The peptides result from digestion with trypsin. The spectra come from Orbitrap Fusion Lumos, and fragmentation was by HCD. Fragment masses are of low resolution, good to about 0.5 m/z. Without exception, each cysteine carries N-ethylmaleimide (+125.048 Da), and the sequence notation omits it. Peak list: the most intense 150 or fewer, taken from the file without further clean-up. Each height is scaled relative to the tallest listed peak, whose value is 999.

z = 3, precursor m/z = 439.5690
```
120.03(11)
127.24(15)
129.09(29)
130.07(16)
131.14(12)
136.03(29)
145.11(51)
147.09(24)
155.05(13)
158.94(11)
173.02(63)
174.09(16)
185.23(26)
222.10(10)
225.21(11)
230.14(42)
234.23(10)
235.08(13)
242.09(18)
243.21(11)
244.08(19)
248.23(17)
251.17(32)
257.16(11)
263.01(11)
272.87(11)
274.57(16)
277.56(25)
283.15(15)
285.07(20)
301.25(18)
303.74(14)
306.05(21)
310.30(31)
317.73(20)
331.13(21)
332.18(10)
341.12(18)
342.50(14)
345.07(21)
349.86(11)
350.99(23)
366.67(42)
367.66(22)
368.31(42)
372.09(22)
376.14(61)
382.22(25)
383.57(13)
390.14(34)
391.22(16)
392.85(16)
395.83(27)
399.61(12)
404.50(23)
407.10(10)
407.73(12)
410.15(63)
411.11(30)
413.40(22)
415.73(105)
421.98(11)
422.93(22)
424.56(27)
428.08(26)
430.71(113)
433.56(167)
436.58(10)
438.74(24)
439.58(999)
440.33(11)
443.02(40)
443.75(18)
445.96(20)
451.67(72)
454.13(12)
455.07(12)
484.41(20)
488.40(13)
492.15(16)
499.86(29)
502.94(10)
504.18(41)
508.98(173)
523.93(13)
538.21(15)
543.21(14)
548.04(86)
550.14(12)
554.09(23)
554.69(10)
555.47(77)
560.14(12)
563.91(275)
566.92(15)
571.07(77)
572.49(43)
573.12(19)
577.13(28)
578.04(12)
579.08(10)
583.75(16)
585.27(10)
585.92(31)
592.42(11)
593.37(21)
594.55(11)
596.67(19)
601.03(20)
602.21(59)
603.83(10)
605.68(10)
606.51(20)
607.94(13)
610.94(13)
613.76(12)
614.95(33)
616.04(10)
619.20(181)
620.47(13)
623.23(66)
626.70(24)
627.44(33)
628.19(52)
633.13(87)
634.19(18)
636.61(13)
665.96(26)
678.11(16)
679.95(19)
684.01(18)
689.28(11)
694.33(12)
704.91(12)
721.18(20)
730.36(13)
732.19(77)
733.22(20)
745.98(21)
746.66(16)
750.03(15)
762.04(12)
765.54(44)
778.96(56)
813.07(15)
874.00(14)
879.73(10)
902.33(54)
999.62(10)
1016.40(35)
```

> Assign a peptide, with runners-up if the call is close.
ATQNGLIAHYTK - 99%

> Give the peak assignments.
y5: 619.20
y9²⁺: 508.98
parent-H2O³⁺: 433.56
y11³⁺: 415.73
y4: 548.04
y6: 732.19
y8²⁺: 451.67
y11²⁺: 623.23
b2: 173.02
y5-NH3: 602.21
y8: 902.33
y6²⁺: 366.67
y9: 1016.40
y5²⁺: 310.30
b11²⁺: 585.92
imm. Y: 136.03
y10³⁺: 382.22
y1: 147.09
y6 iso1: 733.22

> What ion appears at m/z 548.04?
Ion y4 is the peak at m/z 548.04: the last 4 residues (HYTK), charge 1+.

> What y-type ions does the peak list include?
y1, y4, y5, y6, y8, y9, y10 and y11.

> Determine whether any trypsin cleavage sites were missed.
None were missed.

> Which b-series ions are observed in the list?
b2 and b11.